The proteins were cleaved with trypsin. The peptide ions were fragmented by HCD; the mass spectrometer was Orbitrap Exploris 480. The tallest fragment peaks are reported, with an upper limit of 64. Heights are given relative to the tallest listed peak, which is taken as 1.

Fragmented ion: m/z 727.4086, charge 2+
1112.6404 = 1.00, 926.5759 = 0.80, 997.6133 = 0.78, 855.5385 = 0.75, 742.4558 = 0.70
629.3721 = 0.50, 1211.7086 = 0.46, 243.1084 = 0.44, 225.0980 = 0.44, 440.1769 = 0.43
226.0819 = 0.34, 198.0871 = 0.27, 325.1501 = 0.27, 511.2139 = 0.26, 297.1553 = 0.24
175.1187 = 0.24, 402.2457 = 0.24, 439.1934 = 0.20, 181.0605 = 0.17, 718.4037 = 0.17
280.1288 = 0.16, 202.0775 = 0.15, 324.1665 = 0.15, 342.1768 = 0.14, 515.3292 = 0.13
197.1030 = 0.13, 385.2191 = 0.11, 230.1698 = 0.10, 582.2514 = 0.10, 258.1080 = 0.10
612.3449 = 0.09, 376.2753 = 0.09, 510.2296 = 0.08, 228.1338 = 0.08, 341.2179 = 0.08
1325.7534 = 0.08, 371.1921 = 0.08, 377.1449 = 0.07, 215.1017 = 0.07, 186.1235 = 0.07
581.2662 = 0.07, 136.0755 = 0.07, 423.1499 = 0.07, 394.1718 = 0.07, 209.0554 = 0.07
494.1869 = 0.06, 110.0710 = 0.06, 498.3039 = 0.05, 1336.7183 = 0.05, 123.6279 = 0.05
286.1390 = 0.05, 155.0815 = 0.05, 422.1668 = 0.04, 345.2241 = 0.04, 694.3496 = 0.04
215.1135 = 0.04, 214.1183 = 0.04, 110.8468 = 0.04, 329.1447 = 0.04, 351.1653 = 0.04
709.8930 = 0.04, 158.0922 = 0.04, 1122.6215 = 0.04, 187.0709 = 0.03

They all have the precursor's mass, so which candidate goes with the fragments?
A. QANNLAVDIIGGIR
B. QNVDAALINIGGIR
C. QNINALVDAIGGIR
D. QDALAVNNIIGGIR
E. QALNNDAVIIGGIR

Option B, QNVDAALINIGGIR.

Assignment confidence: 0.99
Labelled peaks:
| m/z | ion |
|---|---|
| 175.1187 | y1 |
| 345.2241 | y3 |
| 402.2457 | y4 |
| 515.3292 | y5 |
| 629.3721 | y6 |
| 742.4558 | y7 |
| 855.5385 | y8 |
| 926.5759 | y9 |
| 997.6133 | y10 |
| 1112.6404 | y11 |
| 1211.7086 | y12 |
| 1325.7534 | y13 |
| 243.1084 | b2 |
| 342.1768 | b3 |
| 158.0922 | y1-NH3 |
| 385.2191 | y4-NH3 |
| 498.3039 | y5-NH3 |
| 612.3449 | y6-NH3 |
| 225.0980 | b2-H2O |
| 226.0819 | b2-NH3 |
| 324.1665 | b3-H2O |
| 325.1501 | b3-NH3 |
| 439.1934 | b4-H2O |
| 440.1769 | b4-NH3 |
| 510.2296 | b5-H2O |
| 511.2139 | b5-NH3 |
| 581.2662 | b6-H2O |
| 582.2514 | b6-NH3 |
| 694.3496 | b7-H2O |
| 215.1135 | a2 |
| 718.4037 | p-H2O^2+ |
| 186.1235 | internal NV-CO |
| 187.0709 | internal DA |
| 214.1183 | internal NV |
| 215.1017 | internal VD |
| 228.1338 | internal IN |
| 258.1080 | internal DAA |
| 286.1390 | internal VDA |
| 329.1447 | internal NVD |
| 341.2179 | internal LIN |
| 371.1921 | internal DAAL |